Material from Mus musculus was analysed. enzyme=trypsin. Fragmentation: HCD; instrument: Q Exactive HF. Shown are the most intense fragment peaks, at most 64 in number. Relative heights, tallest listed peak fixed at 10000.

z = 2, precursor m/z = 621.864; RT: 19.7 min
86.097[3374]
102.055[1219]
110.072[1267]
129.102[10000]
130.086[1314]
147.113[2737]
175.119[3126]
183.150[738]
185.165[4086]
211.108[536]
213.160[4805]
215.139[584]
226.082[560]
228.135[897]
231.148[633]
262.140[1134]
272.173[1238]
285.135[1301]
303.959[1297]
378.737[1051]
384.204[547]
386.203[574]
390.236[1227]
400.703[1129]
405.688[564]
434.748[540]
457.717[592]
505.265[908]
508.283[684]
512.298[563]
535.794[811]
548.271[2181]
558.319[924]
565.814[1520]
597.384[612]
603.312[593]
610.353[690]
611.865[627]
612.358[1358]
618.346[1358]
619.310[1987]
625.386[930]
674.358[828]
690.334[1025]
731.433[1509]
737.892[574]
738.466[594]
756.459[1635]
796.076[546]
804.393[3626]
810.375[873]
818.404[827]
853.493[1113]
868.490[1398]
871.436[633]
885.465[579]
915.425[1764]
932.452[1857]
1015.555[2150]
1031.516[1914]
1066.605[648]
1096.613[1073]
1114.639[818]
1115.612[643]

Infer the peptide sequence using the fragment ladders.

Precursor m/z 621.864 at 2+ works out to 1241.713 Da neutral mass.

Start at 19.018 (water plus a proton) and follow the y series from the C-terminus:
y1 147.113: +128.095 = K
y2 262.140: +115.027 = D
y3 390.236: +128.096 = K
y4 505.265: +115.029 = D
y5 618.346: +113.081 = L/I
y6 731.433: +113.087 = L/I
y7 868.490: +137.057 = H
y8 1015.555: +147.065 = F
The last y ion falls 227.17 short of MH+, which corresponds to a gap that may be K + V (this step gives no order)

From the N-terminus, the b series, with one proton (1.007) as its origin:
b? 512.298: +511.291 = a gap, not read here
b? 625.386: +113.088 = L/I
b? 738.466: +113.080 = L/I
b? 853.493: +115.027 = D
b? 1096.613: +243.120 = a gap that may be D + K, or G + W, or R + S (this step gives no order)
How far from the last b ion to MH+ minus water? 128.10 = K

The steps fix <gap 227.17>FHLLDKDK, where a mass stands for residues that they leave open. Read L as L or I.

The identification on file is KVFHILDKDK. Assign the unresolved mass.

227.17 Da is KV, whose residues add up to 227.163.
Peptide mass: 1241.713 Da (calculated).

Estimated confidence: 99%
Matched peaks:
y1+	147.113
y2+	262.140
y3+	390.236
y4+	505.265
y5+	618.346
y6+	731.433
y7+	868.490
y7++	434.748
y8+	1015.555
y8++	508.283
b4+	512.298
b5+	625.386
b6+	738.466
b7+	853.493
b9+	1096.613
y1-H2O+	129.102
y1-NH3+	130.086
a5+	597.384
internal VFH	384.204
imm(L/I)	86.097
imm(H)	110.072